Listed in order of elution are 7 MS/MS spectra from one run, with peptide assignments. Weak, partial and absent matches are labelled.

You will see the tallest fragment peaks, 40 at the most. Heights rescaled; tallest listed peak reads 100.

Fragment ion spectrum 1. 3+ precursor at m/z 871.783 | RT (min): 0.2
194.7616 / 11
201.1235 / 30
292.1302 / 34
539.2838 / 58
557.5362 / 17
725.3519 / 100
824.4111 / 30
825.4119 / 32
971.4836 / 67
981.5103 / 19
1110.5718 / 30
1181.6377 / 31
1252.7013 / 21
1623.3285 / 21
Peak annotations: 539.28 y4; 725.35 y6 +GE; 824.41 y7 +V; 971.48 y8 +F; 201.12 b2 +TV; 1110.57 b10; 1181.64 b11 +A; 292.13 int YQ
Likeliest peptide: TVQNVRPLSDAVAYQFVGEYQTK (strong)
Chemical formula: C117H181N31O37
Intensity explained: 76%
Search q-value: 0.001
Residues the ladder does not order: T1-V2, Q3-D10, V12-Q15, G18-E19, Y20-K23

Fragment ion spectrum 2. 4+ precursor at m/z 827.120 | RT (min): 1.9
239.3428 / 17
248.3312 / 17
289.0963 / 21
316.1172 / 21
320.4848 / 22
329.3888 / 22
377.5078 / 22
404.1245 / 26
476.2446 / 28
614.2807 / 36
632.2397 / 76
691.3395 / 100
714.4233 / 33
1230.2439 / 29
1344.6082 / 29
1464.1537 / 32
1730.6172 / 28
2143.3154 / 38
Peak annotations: 476.24 y4; 691.34 y6 +SQ; 289.10 b2 +(+57.02)-AC(+57.02); 404.12 b3 +D; 632.24 b5 +LD
Likeliest peptide: (+57.02)-AC(+57.02)DLDYSNGC(+57.02)HLLGNLYYSGQGVSQNTNK (weak)

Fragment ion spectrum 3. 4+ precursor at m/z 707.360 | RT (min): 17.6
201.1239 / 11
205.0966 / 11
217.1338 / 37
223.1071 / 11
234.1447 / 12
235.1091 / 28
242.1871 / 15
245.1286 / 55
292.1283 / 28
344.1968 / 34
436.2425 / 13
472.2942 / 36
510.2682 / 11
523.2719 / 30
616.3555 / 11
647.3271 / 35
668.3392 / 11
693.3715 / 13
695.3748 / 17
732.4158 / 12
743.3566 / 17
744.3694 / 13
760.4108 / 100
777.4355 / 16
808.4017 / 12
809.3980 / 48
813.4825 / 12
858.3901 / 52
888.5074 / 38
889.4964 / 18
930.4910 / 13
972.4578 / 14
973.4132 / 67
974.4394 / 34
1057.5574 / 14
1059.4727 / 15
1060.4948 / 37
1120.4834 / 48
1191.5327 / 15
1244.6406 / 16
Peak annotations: 234.14 y2 +SK; 436.24 y4 +TT; 523.27 y5 +S; 743.36 y7 +GY; 858.39 y8 +N(+0.98); 973.41 y9 +D; 1120.48 y10 +F; 1191.53 y11 +A; 668.34 y24^4; 245.13 b4^2; 647.33 b6 +SA; 760.41 b7 +I; 888.51 b8 +K; 616.36 b11^2 +PFV; 732.42 a7; 205.10 int FG; 242.19 int IK; 292.13 int YQ; 344.20 int PFV; 472.29 int KPFV
Likeliest peptide: RQFGSAIKPFVYQIAFDN(+0.98)GYSTTSK (very strong)
Chemical formula: C130H192N32O39
Intensity explained: 62%
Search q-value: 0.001
Residues the ladder does not order: Q2-G4, S5-A6, P9-V11, Y12-I14, G19-Y20, S24-K25

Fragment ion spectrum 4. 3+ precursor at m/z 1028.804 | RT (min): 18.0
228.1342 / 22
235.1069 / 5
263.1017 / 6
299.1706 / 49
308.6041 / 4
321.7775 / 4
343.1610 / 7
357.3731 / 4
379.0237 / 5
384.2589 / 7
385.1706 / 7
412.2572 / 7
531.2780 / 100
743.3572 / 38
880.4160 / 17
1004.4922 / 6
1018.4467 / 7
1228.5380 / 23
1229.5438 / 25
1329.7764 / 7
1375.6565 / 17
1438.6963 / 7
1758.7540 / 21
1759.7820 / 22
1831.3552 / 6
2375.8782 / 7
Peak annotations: 531.28 y5; 743.36 y7 +PD; 880.42 y8 +H; 1375.66 y12; 1758.75 y16; 299.17 b3 +ALN; 412.26 b4 +I; 384.26 a4; 228.13 int LN; 235.11 int FS; 263.10 int DF; 343.16 int NID; 385.17 int PSEA
Likeliest peptide: ALNIDFSSLYSDPNGDFPNHHPDPSEAK (weak); or ALNIDFSSLYSDPDGNFPNHHPDPSEAK (very weak)
More than one peptide fits the precursor and some of the fragments.

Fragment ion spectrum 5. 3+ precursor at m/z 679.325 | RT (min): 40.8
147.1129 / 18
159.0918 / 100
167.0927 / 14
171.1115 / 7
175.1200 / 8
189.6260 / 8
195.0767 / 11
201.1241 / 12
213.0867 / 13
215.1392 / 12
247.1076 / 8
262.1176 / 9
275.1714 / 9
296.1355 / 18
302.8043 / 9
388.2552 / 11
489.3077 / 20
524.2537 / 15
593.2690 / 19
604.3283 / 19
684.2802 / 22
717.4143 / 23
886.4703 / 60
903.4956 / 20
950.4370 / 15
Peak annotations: 147.11 y1 +K; 275.17 y3 +GA; 388.26 y4 +L; 489.31 y5 +T; 604.33 y6 +D; 717.41 y7 +L; 903.50 y8 +W; 296.14 b2 +(+57.02)-HT; 684.28 b5 +EVC(+57.02); 201.12 y2-NH3; 886.47 y8-NH3; 167.09 a1; 171.11 int LG; 215.14 int TL; 262.12 int FN; 159.09 imm W
Likeliest peptide: (+57.02)-HTEVC(+57.02)FNSTWLDTLGAK (weak); or H(+57.02)TEVC(+57.02)FNSTWLDTLGAK (very weak)
The peaks do not settle the modification site.

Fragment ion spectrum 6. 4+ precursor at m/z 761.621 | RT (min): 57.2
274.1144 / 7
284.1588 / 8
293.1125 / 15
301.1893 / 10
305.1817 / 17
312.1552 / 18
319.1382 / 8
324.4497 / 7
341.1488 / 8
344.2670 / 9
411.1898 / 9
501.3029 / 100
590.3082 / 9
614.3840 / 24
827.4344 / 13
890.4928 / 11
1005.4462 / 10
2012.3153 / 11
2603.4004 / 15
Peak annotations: 305.18 y3 +SAK; 501.30 y5 +PV; 614.38 y6 +I; 890.49 y8 +EF; 284.16 int PVS; 293.11 int EY; 312.16 int PVD
Likeliest peptide: LKAEC(+57.02)AELGYNPVDWGGEYEFIPVSAK picked at isotope +1 (weak)

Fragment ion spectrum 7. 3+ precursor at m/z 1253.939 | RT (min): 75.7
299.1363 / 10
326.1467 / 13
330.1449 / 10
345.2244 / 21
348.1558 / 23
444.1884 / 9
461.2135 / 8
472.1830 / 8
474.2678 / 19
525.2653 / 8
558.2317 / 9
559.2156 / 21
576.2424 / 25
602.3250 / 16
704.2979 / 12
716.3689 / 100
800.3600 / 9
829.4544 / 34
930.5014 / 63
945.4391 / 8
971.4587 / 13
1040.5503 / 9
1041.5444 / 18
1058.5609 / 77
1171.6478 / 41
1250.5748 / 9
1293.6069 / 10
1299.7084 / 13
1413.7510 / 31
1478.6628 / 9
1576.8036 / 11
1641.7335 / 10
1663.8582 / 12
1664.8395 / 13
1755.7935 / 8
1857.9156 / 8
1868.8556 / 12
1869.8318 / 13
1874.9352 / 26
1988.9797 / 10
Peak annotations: 345.22 y3 +LGR; 474.27 y4 +E; 602.33 y5 +Q; 716.37 y6 +N; 829.45 y7 +I; 930.50 y8 +T; 1058.56 y9 +Q; 1171.65 y10 +I; 1299.71 y11 +Q; 1413.75 y12 +N; 1576.80 y13 +Y; 326.15 b3 +NNP; 576.24 b5 +YS; 971.46 b9; 1478.66 b13; 1641.73 b14 +Y; 1868.86 b16 +LN; 1040.55 y9-H2O; 1041.54 y9-NH3; 472.18 b4-NH3; 558.23 b5-H2O; 559.22 b5-NH3; 330.14 int PYS-H2O; 348.16 int PYS; 525.27 int PQGIE
Likeliest peptide: NNPYSPQGIETNYYLNQNAYNQIQTINQELGR picked at isotope +2 (strong); or NNPYSPQGIDTNYYLNQNSYNQIQTINQELGR (very weak)
More than one peptide fits the precursor and some of the fragments.
Chemical formula: C163H245N47O56
Intensity explained: 79%
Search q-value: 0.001
Residues the ladder does not order: N1-P3, Y4-S5, P6-I9, E10-Y13, L15-N16, Q17-A19, L30-R32

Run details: Conditions of this sample: organism: Helicobacter pylori. The protease here was trypsin.